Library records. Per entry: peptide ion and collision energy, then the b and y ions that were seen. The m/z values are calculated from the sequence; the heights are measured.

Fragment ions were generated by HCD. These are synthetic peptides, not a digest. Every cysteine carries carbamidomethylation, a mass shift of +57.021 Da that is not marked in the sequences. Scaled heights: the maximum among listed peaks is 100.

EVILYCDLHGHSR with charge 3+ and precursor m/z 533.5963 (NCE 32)
* 175.119 = 5 [y1]
* 229.118 = 21 [b2]
* 262.151 = 6 [y2]
* 297.149 = 5 [y5++]
* 342.202 = 4 [b3]
* 353.691 = 7 [y6++]
* 399.210 = 6 [y3]
* 411.204 = 5 [y7++]
* 456.231 = 34 [y4]
* 491.220 = 50 [y8++]
* 572.751 = 100 [y9++]
* 593.290 = 28 [y5]
* 629.293 = 61 [y10++]
* 685.835 = 22 [y11++]
* 706.374 = 14 [y6]
* 821.401 = 17 [y7]
* 981.432 = 19 [y8]
* 1144.495 = 12 [y9]
* 1257.579 = 2 [y10]

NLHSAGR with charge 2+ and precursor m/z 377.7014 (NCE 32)
* 175.119 = 15 [y1]
* 228.134 = 3 [b2]
* 232.140 = 4 [y2]
* 264.138 = 62 [y5++]
* 303.178 = 17 [y3]
* 320.680 = 7 [y6++]
* 365.193 = 4 [b3]
* 390.210 = 100 [y4]
* 527.268 = 69 [y5]
* 640.353 = 2 [y6]

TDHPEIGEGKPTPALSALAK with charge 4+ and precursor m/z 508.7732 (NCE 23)
* 147.113 = 4 [y1]
* 217.082 = 1 [b2]
* 218.150 = 7 [y2]
* 245.155 = 11 [y5++]
* 290.622 = 5 [b5++]
* 301.697 = 11 [y6++]
* 331.234 = 13 [y3]
* 347.164 = 5 [b6++]
* 354.141 = 10 [b3]
* 375.674 = 3 [b7++]
* 385.742 = 14 [y8++]
* 402.271 = 19 [y4]
* 421.539 = 4 [b12+++]
* 440.196 = 6 [b8++]
* 447.258 = 1 [y14+++]
* 453.889 = 9 [b13+++]
* 468.707 = 1 [b9++]
* 477.569 = 6 [b14+++]
* 484.792 = 2 [y10++]
* 489.303 = 89 [y5]
* 515.263 = 2 [b15+++]
* 544.274 = 3 [b16+++]
* 560.317 = 8 [y17+++]
* 577.351 = 12 [y12++]
* 580.236 = 29 [b5]
* 602.387 = 48 [y6]
* 606.004 = 5 [y18+++]
* 631.804 = 56 [b12++]
* 641.872 = 8 [y13++]
* 644.346 = 6 [y19+++]
* 670.383 = 40 [y14++]
* 673.424 = 13 [y7]
* 693.320 = 14 [b6]
* 715.849 = 100 [b14++]
* 726.925 = 4 [y15++]
* 750.342 = 5 [b7]
* 770.477 = 5 [y8]
* 772.391 = 16 [b15++]
* 815.907 = 2 [b16++]
* 839.972 = 2 [y17++]
* 851.426 = 3 [b17++]
* 879.384 = 3 [b8]
* 936.406 = 1 [b9]
* 968.578 = 6 [y10]

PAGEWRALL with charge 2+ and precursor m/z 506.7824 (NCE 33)
* 132.102 = 20 [y1]
* 169.097 = 23 [b2]
* 226.119 = 8 [b3]
* 245.186 = 5 [y2]
* 349.174 = 4 [b6++]
* 355.161 = 4 [b4]
* 384.693 = 6 [b7++]
* 441.235 = 4 [b8++]
* 472.324 = 4 [y4]
* 658.404 = 33 [y5]
* 697.342 = 3 [b6]
* 768.379 = 5 [b7]
* 787.446 = 8 [y6]
* 844.468 = 82 [y7]
* 881.463 = 5 [b8]
* 915.505 = 100 [y8]

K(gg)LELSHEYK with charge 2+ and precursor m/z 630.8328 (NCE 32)
* 147.113 = 24 [y1]
* 310.176 = 37 [y2]
* 356.229 = 19 [b2]
* 411.727 = 9 [b6++]
* 439.219 = 17 [y3]
* 476.248 = 12 [b7++]
* 485.272 = 23 [b3]
* 576.278 = 22 [y4]
* 598.356 = 6 [b4]
* 663.310 = 35 [y5]
* 685.388 = 6 [b5]
* 776.394 = 37 [y6]
* 822.447 = 10 [b6]
* 905.436 = 100 [y7]
* 951.489 = 21 [b7]
* 1018.520 = 50 [y8]
* 1114.553 = 11 [b8]

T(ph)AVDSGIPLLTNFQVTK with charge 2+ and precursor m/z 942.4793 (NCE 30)
* 147.113 = 2 [y1]
* 248.160 = 2 [y2]
* 253.058 = 1 [b2]
* 347.229 = 2 [y3]
* 352.127 = 7 [b3]
* 475.287 = 2 [y4]
* 580.837 = 4 [y10++]
* 611.207 = 2 [b6]
* 622.356 = 3 [y5]
* 637.379 = 1 [y11++]
* 724.291 = 1 [b7]
* 736.399 = 5 [y6]
* 837.446 = 8 [y7]
* 950.531 = 6 [y8]
* 1063.615 = 2 [y9]
* 1160.667 = 100 [y10]
* 1273.751 = 4 [y11]
* 1330.773 = 6 [y12]
* 1417.805 = 4 [y13]
* 1532.832 = 6 [y14]

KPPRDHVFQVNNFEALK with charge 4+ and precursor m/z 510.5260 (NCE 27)
* 147.113 = 15 [y1]
* 226.155 = 3 [b2]
* 260.197 = 8 [y2]
* 304.176 = 4 [y5++]
* 326.515 = 4 [b8+++]
* 331.234 = 16 [y3]
* 361.198 = 2 [y6++]
* 366.201 = 3 [b6++]
* 369.202 = 29 [b9+++]
* 415.735 = 11 [b7++]
* 418.219 = 2 [y7++]
* 440.239 = 5 [b11+++]
* 460.277 = 27 [y4]
* 467.753 = 1 [y8++]
* 478.253 = 8 [b12+++]
* 489.269 = 35 [b8++]
* 527.276 = 2 [b13+++]
* 553.299 = 100 [b9++]
* 594.336 = 7 [b5]
* 602.833 = 32 [b10++]
* 605.317 = 1 [y10++]
* 607.345 = 20 [y5]
* 659.854 = 20 [b11++]
* 716.876 = 19 [b12++]
* 721.388 = 23 [y6]
* 790.410 = 1 [b13++]
* 835.431 = 16 [y7]
* 890.450 = 1 [b15++]
* 934.499 = 2 [y8]

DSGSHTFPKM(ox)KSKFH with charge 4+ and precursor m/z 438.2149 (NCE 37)
* 156.077 = 100 [y1]
* 203.066 = 12 [b2]
* 259.640 = 1 [y4++]
* 303.145 = 25 [y2]
* 323.687 = 3 [y5++]
* 340.188 = 5 [y8+++]
* 389.211 = 1 [y9+++]
* 397.205 = 7 [y6++]
* 431.240 = 8 [y3]
* 461.252 = 5 [y7++]
* 468.580 = 5 [y11+++]
* 509.779 = 20 [y8++]
* 516.598 = 3 [y13+++]
* 518.272 = 24 [y4]
* 545.608 = 2 [y14+++]
* 583.313 = 4 [y9++]
* 633.837 = 4 [y10++]
* 646.367 = 13 [y5]
* 793.403 = 5 [y6]
* 1018.550 = 1 [y8]

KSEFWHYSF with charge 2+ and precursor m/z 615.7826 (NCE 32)
* 166.086 = 50 [y1]
* 216.134 = 9 [b2]
* 253.118 = 45 [y2]
* 277.124 = 9 [y4++]
* 408.195 = 89 [b6++]
* 416.182 = 12 [y3]
* 489.727 = 21 [b7++]
* 533.243 = 40 [b8++]
* 553.241 = 44 [y4]
* 678.325 = 21 [b5]
* 739.320 = 13 [y5]
* 815.383 = 100 [b6]
* 886.388 = 10 [y6]
* 978.447 = 20 [b7]
* 1015.431 = 12 [y7]
* 1102.463 = 41 [y8]

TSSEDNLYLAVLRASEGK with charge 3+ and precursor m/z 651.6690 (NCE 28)
* 147.113 = 1 [y1]
* 189.087 = 28 [b2]
* 204.134 = 8 [y2]
* 430.253 = 2 [y8++]
* 465.772 = 4 [y9++]
* 491.246 = 2 [y5]
* 522.314 = 8 [y10++]
* 603.846 = 24 [y11++]
* 647.347 = 3 [y6]
* 660.388 = 10 [y12++]
* 717.409 = 18 [y13++]
* 760.431 = 6 [y7]
* 774.923 = 37 [y14++]
* 839.444 = 27 [y15++]
* 859.500 = 4 [y8]
* 882.960 = 100 [y16++]
* 926.476 = 17 [y17++]
* 930.537 = 10 [y9]
* 1043.621 = 6 [y10]
* 1206.684 = 4 [y11]

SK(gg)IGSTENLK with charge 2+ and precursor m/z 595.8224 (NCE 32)
* 147.113 = 5 [y1]
* 260.197 = 3 [y2]
* 330.177 = 26 [b2]
* 374.240 = 9 [y3]
* 443.261 = 22 [b3]
* 500.283 = 2 [b4]
* 503.282 = 3 [y4]
* 552.306 = 6 [y9++]
* 587.315 = 3 [b5]
* 604.330 = 4 [y5]
* 691.362 = 11 [y6]
* 748.384 = 88 [y7]
* 817.405 = 2 [b7]
* 861.468 = 100 [y8]
* 931.448 = 3 [b8]
* 1044.532 = 1 [b9]